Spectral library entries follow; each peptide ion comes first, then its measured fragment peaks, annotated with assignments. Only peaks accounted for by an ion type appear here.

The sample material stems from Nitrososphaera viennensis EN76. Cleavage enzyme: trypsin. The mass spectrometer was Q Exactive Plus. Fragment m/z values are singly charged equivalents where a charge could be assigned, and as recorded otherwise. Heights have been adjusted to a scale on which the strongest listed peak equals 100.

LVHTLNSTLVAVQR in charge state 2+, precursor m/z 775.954
110.072 95 H immonium
175.119 13 y1
185.164 9 a2
211.119 3 internal HT-CO
213.159 3 b2
221.103 3 internal HT-H2O
237.134 6 internal VH
239.113 38 internal HT
286.151 2 y2-NH3
303.178 3 y2
332.207 15 b3-H2O
350.219 69 b3
402.246 4 y3
433.257 5 b4-H2O
451.267 21 b4
456.254 2 y4-NH3
473.284 13 y4
536.354 2 a5
546.337 12 b5-H2O
564.352 10 b5
572.352 7 y5
678.396 2 b6
685.439 9 y6
765.421 2 b7
786.479 11 y7
873.516 25 y8
987.560 75 y9
1100.640 74 y10
1183.670 5 y11-H2O
1201.688 100 y11
1320.735 51 y12-H2O
1338.747 74 y12
1550.909 26 precursor
Posterior probability: 99%